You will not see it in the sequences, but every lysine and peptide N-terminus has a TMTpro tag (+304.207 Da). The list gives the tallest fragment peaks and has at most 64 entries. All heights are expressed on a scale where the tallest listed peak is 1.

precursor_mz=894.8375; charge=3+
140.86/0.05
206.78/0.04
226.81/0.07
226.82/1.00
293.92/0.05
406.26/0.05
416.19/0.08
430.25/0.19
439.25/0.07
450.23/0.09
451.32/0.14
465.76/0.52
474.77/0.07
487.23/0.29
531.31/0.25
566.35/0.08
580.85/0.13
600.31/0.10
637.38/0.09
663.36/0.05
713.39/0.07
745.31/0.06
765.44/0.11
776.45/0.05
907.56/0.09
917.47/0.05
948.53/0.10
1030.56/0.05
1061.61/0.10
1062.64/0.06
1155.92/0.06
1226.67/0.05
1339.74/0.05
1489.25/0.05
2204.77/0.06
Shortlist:
1. SGDVLTALVLMQTGNIQADK: 90%
Mods: only the fixed ones | Chemical formula: C104[13C]14H202N26[15N]4O37S | Calculated monoisotopic mass: 2681.4919 Da | Precursor error: -0.5 ppm | Matched intensity: 16% | Cleavages seen: 8 of 19 | Protein match: Uncharacterized protein (Bd2030, Q6MLI0) | Species: Bdellovibrio bacteriovorus | Precursor neutral mass: 2681.491 Da
Fragment matches:
451.32,y1
566.35,y2
637.38,y3
765.44,y4
663.36,b4
776.45,b5
948.53,b7
1061.61,b8

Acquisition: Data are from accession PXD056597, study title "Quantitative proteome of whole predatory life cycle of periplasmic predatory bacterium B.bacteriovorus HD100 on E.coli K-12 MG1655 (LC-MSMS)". Organism of origin: Bdellovibrio bacteriovorus HD100. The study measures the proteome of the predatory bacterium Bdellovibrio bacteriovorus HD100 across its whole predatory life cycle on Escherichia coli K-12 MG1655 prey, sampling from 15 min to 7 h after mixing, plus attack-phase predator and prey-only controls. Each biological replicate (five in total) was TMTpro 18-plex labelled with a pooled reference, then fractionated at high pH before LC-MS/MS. Experimental condition: strain: HD100 and K-12 MG1655; material: cell pellet; genotype: wild type; medium: Ca/HEPES buffer. Protease used: trypsin. Instrument: Orbitrap Fusion Lumos.